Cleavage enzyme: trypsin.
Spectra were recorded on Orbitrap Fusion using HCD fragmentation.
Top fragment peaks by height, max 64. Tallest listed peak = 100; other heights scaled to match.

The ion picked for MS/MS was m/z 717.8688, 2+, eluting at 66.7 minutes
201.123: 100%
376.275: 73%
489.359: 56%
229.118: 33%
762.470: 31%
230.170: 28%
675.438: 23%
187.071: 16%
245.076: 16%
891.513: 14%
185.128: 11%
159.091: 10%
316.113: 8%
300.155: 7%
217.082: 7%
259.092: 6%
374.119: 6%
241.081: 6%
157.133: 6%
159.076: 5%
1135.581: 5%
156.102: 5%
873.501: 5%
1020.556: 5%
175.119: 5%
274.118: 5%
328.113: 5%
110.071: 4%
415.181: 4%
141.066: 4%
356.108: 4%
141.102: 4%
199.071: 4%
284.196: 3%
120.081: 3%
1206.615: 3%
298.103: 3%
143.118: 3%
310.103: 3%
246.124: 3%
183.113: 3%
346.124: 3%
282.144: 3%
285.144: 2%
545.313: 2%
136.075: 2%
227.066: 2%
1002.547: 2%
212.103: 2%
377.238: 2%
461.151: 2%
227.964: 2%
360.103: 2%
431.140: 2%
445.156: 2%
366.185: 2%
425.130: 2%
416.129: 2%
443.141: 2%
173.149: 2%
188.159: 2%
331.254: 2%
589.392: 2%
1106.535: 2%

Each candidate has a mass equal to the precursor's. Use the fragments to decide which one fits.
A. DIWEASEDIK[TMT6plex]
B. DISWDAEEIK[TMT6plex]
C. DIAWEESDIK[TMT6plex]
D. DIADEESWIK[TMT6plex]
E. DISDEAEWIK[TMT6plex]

Selected: D, DIADEESWIK[TMT6plex].

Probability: 0.99
Ions assigned: 157.133 int(IA-CO), 159.076 int(AD-CO), 159.091 immonium W, 185.128 int(IA), 187.071 int(AD), 199.071 int(ES-H2O), 201.123 a2, 217.082 int(ES), 227.066 int(DE-H2O), 229.118 b2, 230.170 intact tag, 241.081 int(EE-H2O), 245.076 int(DE), 246.124 int(SW-CO), 259.092 int(EE), 274.118 int(SW), 282.144 b3-H2O, 298.103 int(ADE-H2O), 300.155 b3, 316.113 int(ADE), 328.113 int(EES-H2O), 346.124 int(EES), 356.108 int(DEE-H2O), 374.119 int(DEE), 376.275 y1, 415.181 b4, 445.156 int(ADEE), 461.151 int(DEES), 489.359 y2, 675.438 y3, 762.470 y4, 873.501 y5-H2O, 891.513 y5, 1002.547 y6-H2O, 1020.556 y6, 1135.581 y7, 1206.615 y8